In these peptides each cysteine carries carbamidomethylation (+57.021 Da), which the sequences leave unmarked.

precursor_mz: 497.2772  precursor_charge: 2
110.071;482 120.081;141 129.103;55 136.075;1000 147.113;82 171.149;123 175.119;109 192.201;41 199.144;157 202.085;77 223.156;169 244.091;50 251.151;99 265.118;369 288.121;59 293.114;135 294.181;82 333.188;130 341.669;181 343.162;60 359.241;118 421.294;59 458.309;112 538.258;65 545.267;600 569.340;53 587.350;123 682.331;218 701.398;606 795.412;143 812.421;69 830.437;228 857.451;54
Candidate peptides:
1. VVIHPDTGR [99%]
Formula: C43H72N14O13; Precursor mass error: -0.5 ppm; Explained intensity: 35%; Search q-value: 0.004; Taxon: Homo sapiens; Neutral mass: 992.540 Da; Specificity: one end was not made by the enzyme; Order not shown by the fragments: P5-D6, T7-G8
Assignments: 175.12 -> y1; 333.19 -> y3; 545.27 -> y5; 682.33 -> y6; 341.67 -> y6^2; 795.41 -> y7; 199.14 -> b2; 171.15 -> a2; 110.07 -> Imm-H

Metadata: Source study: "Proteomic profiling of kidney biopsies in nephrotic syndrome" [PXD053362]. The sample under study is from Homo sapiens. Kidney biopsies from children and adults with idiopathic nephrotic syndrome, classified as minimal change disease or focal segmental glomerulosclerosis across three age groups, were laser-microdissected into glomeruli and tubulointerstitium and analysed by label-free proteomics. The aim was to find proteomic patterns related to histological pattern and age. The peptides come from proteins digested with trypsin. Which instrument and fragmentation? Orbitrap Exploris 480 and HCD.